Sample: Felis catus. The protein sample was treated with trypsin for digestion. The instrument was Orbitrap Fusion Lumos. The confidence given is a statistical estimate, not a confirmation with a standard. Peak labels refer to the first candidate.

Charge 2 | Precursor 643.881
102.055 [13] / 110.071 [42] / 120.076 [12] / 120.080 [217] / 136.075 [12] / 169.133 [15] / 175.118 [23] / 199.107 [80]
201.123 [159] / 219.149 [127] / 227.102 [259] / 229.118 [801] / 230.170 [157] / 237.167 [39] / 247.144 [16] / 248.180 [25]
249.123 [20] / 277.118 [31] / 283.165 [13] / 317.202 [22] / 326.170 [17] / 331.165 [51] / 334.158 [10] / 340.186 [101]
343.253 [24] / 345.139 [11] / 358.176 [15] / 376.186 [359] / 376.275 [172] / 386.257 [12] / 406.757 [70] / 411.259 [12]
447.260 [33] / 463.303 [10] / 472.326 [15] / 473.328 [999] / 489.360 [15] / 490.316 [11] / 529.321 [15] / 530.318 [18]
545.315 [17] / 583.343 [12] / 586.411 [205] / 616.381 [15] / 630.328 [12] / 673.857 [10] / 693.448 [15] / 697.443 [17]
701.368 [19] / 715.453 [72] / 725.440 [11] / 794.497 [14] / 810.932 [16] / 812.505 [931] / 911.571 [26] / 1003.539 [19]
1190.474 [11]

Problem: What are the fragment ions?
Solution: 376.275 = y1, 473.328 = y2, 586.411 = y3, 715.453 = y4, 812.505 = y5, 406.757 = y5(2+), 911.571 = y6, 229.118 = b2, 376.186 = b3, 697.443 = y4-H2O, 794.497 = y5-H2O, 358.176 = b3-H2O, 201.123 = a2, 199.107 = internal-PE-CO, 219.149 = internal-FV-CO, 227.102 = internal-PE, 247.144 = internal-FV, 249.123 = internal-EF-CO, 277.118 = internal-EF, 326.170 = internal-VPE, 340.186 = internal-PEL, 102.055 = E immonium, 120.080 = F immonium, 230.170 = cleaved tag

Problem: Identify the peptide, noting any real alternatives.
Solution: VEFVPELPK(+229.16)
Match confidence: near certain

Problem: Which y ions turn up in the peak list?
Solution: y1, y2, y3, y4, y5 and y6.

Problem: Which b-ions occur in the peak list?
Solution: b2 and b3.

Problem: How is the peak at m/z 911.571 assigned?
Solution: m/z 911.571 is y6: the last 6 residues (VPELPK), charge 1+.

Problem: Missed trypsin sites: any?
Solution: No, none.